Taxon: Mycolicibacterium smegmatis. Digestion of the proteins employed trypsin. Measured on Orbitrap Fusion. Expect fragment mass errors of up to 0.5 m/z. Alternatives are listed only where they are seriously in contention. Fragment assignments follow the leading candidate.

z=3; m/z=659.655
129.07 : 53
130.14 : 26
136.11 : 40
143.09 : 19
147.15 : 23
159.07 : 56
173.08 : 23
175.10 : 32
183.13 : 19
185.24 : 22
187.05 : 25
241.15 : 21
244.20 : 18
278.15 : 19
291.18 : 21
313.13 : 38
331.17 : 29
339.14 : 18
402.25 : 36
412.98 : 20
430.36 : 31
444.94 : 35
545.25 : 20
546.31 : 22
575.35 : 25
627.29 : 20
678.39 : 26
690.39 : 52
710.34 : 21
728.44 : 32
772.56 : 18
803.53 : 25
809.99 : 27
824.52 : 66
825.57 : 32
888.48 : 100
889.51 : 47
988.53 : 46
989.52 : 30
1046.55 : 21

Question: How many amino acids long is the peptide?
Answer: It contains 19 residues.

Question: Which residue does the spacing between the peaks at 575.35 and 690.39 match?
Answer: The residue mass of aspartate (D) is 115.03, which matches the gap of 115.04.

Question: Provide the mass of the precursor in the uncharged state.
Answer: In daltons, 1975.943, from (m/z − 1.00728) × 3.

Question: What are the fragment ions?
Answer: y1 = 147.15, y3 = 291.18, y6 = 575.35, y7 = 690.39, y8 = 803.53, y8^2+ = 402.25, b7 = 627.29, b8 = 728.44, b9^2+ = 430.36, b10 = 988.53, y1-H2O = 129.07, b8-H2O = 710.34, immonium W = 159.07

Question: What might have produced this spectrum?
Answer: ARAEAGATMEWIDGNIGSK
Estimated confidence: 99%

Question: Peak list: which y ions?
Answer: y1, y3, y6, y7 and y8.

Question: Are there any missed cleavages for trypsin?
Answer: Count: 1. Location: after R2.

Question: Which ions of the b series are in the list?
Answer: b7, b8, b9 and b10.